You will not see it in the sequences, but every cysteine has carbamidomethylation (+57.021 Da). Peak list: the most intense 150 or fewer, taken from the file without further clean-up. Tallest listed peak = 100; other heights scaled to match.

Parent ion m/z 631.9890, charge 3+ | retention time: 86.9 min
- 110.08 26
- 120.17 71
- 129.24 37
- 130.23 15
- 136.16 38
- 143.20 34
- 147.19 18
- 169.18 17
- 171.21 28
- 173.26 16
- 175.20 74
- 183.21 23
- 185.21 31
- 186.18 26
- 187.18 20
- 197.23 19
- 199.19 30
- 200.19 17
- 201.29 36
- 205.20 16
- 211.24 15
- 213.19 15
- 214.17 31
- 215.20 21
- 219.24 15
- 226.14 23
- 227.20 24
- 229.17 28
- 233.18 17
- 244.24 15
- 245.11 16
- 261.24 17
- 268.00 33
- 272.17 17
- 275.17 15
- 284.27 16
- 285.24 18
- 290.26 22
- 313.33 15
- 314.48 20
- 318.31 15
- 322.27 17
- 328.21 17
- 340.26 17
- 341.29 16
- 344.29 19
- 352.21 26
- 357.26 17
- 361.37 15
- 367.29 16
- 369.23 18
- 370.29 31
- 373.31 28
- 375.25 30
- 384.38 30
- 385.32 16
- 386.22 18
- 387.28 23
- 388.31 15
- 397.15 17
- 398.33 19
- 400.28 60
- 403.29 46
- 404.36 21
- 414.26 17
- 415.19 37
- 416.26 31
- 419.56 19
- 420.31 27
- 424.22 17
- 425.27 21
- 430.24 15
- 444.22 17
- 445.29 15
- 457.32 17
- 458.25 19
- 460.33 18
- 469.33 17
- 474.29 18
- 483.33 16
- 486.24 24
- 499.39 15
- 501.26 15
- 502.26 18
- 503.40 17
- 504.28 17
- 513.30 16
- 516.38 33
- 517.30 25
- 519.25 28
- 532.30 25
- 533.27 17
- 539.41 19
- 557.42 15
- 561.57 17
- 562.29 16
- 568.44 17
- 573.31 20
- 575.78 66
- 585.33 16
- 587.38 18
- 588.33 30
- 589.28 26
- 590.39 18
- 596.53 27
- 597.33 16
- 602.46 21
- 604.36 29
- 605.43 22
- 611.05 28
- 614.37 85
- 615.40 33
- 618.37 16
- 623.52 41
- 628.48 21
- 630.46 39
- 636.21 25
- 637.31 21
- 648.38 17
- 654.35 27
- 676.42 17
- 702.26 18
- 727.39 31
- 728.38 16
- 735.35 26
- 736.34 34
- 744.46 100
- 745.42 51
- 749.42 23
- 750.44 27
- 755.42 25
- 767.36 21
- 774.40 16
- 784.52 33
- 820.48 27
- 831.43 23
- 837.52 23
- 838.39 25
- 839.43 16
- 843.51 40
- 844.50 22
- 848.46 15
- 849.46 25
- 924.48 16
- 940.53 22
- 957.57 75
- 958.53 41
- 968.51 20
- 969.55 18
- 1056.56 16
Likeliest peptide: FGM[+15.9949]AGSSIAVNVNNLLDR, 0.99
Modified residues: oxidation on M3
Chemical formula: C80H132N24O27S
Error: +2.0 ppm
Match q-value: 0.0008
Order not fixed by the main ion series: F1-G2, G5-S7
Peak assignments: y1 175.20, y2 290.26, y3 403.29, y4 516.38, y6 744.46, y7 843.51, y8 957.57, y9 1056.56, y14(2+) 736.34, b2 205.20, b3 352.21, b7 654.35, b8 767.36, b9 838.39, b10(2+) 469.33, b12(2+) 575.78, y2-18 272.17, y3-17 386.22, y4-17 499.39, y8-17 940.53, b8-18 749.42, F immonium 120.17, y6 iso1 745.42, b9 iso1 839.43, y7 iso1 844.50, y8 iso1 958.53

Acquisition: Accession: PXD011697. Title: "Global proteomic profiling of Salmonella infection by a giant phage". The sample under study is from Salmonella phage SPN3US. The sample: material: cells; medium: M9CA medium with glucose. Protein cleavage by trypsin. Instrument | Orbitrap Fusion Lumos. Low-resolution MS/MS; allow 0.5 m/z on fragment masses.